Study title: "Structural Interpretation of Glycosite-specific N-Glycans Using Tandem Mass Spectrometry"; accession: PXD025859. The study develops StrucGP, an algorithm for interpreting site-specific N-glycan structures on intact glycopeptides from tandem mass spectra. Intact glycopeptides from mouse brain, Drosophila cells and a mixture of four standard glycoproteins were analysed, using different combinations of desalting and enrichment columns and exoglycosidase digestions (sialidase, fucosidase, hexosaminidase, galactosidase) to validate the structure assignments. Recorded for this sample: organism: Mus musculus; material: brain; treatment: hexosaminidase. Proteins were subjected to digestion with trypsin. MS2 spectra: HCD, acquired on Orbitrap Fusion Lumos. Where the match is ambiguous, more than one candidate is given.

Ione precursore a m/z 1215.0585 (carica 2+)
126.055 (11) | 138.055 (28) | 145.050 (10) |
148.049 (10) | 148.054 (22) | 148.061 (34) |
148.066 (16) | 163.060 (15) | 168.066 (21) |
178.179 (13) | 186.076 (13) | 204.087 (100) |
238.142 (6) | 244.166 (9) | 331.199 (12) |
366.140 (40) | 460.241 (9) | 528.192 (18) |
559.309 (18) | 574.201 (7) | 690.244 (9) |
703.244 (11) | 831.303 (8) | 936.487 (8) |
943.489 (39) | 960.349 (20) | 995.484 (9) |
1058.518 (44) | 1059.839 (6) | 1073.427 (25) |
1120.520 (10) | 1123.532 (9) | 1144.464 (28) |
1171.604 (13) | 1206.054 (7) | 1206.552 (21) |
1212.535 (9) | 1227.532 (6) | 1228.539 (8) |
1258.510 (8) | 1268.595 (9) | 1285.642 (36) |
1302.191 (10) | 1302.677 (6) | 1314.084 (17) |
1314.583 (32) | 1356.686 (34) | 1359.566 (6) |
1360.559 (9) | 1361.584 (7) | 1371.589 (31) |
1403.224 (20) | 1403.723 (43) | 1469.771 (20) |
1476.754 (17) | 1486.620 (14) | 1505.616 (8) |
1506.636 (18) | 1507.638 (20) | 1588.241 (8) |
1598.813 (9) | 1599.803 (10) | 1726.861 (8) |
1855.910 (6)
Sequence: DEDDVEQELANLDPTWVESPK (confidence 99%)
Modifications: none
Calculated monoisotopic mass: 2428.0918 Da
Precursor error: +4.4 ppm
Cleavages seen: 13 of 20
Taxon: Mus musculus
Observed mass: 2428.102 Da
Order taken from the database: D1-V5, P14-W16, P20-K21
Fragment matches: 244.166 is y2, 331.199 is y3, 460.241 is y4, 559.309 is y5, 574.201 is b5, 703.244 is b6, 831.303 is b7, 943.489 is y8, 960.349 is b8, 1058.518 is y9, 1073.427 is b9, 1144.464 is b10, 1171.604 is y10, 1206.054 is prec-H2O 2+, 1206.552 is prec-NH3 2+, 1258.510 is b11, 1285.642 is y11, 1356.686 is y12, 1371.589 is b12, 1469.771 is y13, 1486.620 is b13, 1598.813 is y14, 1599.803 is y14 isotope, 1726.861 is y15, 1855.910 is y16